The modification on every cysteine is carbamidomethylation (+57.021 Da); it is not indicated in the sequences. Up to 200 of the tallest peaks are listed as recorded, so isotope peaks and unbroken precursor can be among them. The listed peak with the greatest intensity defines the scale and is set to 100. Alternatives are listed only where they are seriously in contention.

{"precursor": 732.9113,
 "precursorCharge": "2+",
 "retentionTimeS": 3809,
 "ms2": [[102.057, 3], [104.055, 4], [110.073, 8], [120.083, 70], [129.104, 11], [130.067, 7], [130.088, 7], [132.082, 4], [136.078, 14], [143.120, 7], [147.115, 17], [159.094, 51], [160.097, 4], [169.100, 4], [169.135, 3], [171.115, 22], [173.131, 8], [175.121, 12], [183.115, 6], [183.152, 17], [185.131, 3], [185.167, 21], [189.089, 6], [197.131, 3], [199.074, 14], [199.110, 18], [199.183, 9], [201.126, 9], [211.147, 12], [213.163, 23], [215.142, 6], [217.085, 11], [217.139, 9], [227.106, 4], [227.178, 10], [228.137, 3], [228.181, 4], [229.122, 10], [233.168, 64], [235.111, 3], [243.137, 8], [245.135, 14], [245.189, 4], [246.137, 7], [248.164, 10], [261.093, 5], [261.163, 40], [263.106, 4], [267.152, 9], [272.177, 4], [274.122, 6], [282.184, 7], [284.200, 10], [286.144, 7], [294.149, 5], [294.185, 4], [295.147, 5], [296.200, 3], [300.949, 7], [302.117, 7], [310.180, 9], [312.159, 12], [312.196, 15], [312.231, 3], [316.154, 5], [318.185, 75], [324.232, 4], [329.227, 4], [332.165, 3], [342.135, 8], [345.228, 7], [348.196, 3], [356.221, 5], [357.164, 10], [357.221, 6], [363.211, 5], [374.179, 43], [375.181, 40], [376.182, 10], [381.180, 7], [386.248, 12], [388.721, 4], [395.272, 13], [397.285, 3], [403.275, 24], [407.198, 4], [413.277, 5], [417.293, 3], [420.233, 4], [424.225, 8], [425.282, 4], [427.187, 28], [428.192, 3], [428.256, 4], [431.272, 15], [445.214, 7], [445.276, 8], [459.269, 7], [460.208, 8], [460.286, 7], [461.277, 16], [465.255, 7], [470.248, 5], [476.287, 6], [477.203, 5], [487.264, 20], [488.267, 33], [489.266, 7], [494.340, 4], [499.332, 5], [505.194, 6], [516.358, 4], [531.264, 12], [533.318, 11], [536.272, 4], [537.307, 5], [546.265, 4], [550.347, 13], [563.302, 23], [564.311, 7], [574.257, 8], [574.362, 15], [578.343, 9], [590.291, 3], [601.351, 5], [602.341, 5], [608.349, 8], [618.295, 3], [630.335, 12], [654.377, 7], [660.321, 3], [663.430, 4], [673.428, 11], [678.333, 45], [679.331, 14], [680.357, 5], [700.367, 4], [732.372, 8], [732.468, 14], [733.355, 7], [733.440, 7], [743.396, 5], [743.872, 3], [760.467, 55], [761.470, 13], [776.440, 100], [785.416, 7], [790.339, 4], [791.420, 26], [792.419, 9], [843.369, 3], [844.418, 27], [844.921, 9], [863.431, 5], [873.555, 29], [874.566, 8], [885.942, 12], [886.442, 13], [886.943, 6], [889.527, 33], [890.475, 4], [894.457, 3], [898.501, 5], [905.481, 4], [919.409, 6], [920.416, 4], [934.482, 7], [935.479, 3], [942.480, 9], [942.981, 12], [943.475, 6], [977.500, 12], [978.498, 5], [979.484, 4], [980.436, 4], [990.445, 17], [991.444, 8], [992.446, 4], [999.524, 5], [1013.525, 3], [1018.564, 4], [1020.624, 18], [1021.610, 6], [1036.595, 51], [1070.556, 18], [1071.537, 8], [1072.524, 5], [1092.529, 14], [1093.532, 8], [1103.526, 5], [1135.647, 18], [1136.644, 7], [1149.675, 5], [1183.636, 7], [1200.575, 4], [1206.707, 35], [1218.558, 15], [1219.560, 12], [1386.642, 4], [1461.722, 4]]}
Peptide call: ESLDFLSVLNVTK, confident
Elemental formula: C66H109N15O22
Matched intensity: 18%
Backbone bonds with an ion: 10 of 12
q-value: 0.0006
Neutral mass: 1463.808 Da
Order not fixed by the main ion series: E1-S2, N10-V11
Fragment ions: 120.083 imm(F); 760.467 y7; 873.555 y8; 427.187 b4-H2O; 1135.647 y10; 1020.624 y9; 147.115 y1; 461.277 y4; 574.362 y5; 199.074 b2-H2O; 761.470 y7 13C; 312.159 b3-H2O; 129.104 y1-H2O; 673.428 y6; 217.085 b2; 248.164 y2; 874.566 y8 13C; 574.257 b5-H2O; 1136.644 y10 13C; 130.088 y1-NH3; 189.089 a2; 316.154 int. SLD; 329.227 y3-H2O; 428.256 int. LNVT; 102.057 a1; 428.192 b4-H2O 13C; 348.196 int. FLS
Likely co-fragmented peptide: TPILGLDVWEHAYYLNYK [z=3] - 199.110 b2; 310.180 y2; 312.196 b3; 424.225 y3; 425.282 b4; 537.307 y4; 934.482 y7; 1071.537 y8

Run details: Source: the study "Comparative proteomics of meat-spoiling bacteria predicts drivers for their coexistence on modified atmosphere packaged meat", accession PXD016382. Five meat-spoiling bacteria (Brochothrix thermosphacta and four lactic acid bacteria of the genera Carnobacterium and Leuconostoc) were grown in a meat simulation medium under constant aeration with air, 100% N2, 30% CO2/70% O2 or 30% CO2/70% N2. The study asks how oxygen and carbon dioxide reshape each species' proteome, using label-free quantitative proteomics of exponential-phase cells from triplicate cultures. Conditions of this sample: material: bacterial cells; medium: meat simulation medium; time: exponential growth phase. The digest was prepared with trypsin. Recorded with HCD fragmentation (instrument: Q Exactive HF-X).